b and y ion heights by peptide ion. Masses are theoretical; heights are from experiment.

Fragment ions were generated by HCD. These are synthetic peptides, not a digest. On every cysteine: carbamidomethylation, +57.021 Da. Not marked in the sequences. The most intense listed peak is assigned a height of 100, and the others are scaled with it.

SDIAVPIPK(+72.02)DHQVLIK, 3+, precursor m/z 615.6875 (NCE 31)
147.113 16 y1
187.144 100 y3++
203.066 7 b2
260.197 3 y2
316.150 19 b3
373.281 4 y3
387.187 19 b4
472.349 1 y4
486.256 8 b5
497.284 1 b9++
526.809 2 y8++
575.335 62 y9++
623.327 2 b11++
631.877 2 y10++
680.403 11 y11++
696.393 2 b7
729.938 1 y12++
737.467 1 y6
765.456 4 y13++
821.998 1 y14++
852.494 1 y7
879.512 1 y15++
1052.610 1 y8
1149.663 16 y9
1262.747 1 y10
1359.799 1 y11

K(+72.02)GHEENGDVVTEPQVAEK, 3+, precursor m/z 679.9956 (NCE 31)
147.113 25 y1
258.145 11 b2
276.155 5 y2
336.190 7 y6++
347.193 8 y3
384.170 4 b6++
412.680 4 b7++
446.261 6 y4
451.235 1 y8++
470.194 25 b8++
500.769 3 y9++
519.728 5 b9++
524.246 2 b4
619.786 1 b11++
653.289 4 b5
671.372 100 y6
693.349 2 y13++
767.332 1 b6
800.415 4 y7
822.392 2 y15++
846.397 2 b15++
901.463 30 y8
939.380 39 b8
1000.531 19 y9
1038.449 22 b9
1099.599 1 y10
1137.517 4 b10

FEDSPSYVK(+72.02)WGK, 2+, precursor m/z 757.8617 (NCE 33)
147.113 70 y1
204.134 31 y2
277.118 68 b2
390.214 41 y3
392.145 36 b3
479.177 13 b4
518.777 16 y8++
562.293 15 y9++
590.330 57 y4
689.398 25 y5
852.461 13 y6
1036.546 100 y8
1123.578 25 y9
1238.605 43 y10

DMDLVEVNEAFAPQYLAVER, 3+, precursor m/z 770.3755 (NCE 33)
175.119 17 y1
247.075 17 b2
304.162 5 y2
362.102 46 b3
403.230 6 y3
474.267 14 y4
475.186 14 b4
488.267 20 y8++
523.785 3 y9++
574.254 8 b5
587.351 12 y5
703.297 6 b6
750.414 29 y6
802.365 3 b7
878.473 10 y7
975.526 100 y8
1045.451 3 b9
1046.563 26 y9
1116.488 4 b10
1193.631 24 y10
1264.668 12 y11
1393.711 3 y12
1507.754 4 y13

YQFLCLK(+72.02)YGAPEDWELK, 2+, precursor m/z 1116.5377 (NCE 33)
147.113 13 y1
260.197 14 y2
292.129 100 b2
389.239 7 y3
439.198 43 b3
575.319 34 y4
690.346 15 y5
916.441 75 y7
987.478 13 y8
1044.500 54 y9
1207.563 44 y10
1407.679 21 y11
1520.763 13 y12

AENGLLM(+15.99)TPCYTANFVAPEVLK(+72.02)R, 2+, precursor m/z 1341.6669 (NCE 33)
175.119 27 y1
372.151 18 b4
375.235 7 y2
485.235 9 b5
488.319 9 y3
587.388 13 y4
598.320 7 b6
813.483 100 y6
884.520 72 y7
983.588 28 y8
1130.657 14 y9
1244.700 20 y10
1315.737 25 y11
1416.785 21 y12
1579.848 17 y13

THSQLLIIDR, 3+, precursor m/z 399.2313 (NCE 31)
175.119 49 y1
202.119 3 y3++
227.606 2 b4++
239.114 19 b2
258.661 4 y4++
284.148 3 b5++
290.146 16 y2
315.203 1 y5++
326.146 7 b3
340.690 2 b6++
371.745 1 y6++
397.232 1 b7++
403.230 85 y3
454.204 37 b4
479.290 1 y8++
516.314 100 y4
547.819 1 y9++
567.289 60 b5
629.398 14 y5
680.373 22 b6
742.482 1 y6
793.457 3 b7

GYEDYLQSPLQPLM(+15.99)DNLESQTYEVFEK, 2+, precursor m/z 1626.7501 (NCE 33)
221.092 46 b2
276.155 39 y2
423.224 69 y3
628.225 48 b5
651.335 48 y5
741.309 42 b6
814.398 64 y6
915.446 69 y7
1130.536 100 y9
1259.579 56 y10

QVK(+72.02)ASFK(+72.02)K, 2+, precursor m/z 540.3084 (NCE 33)
147.113 9 y1
228.134 37 b2
428.250 3 b3
494.297 17 y3
499.287 2 b4
581.329 39 y4
652.366 100 y5
852.483 64 y6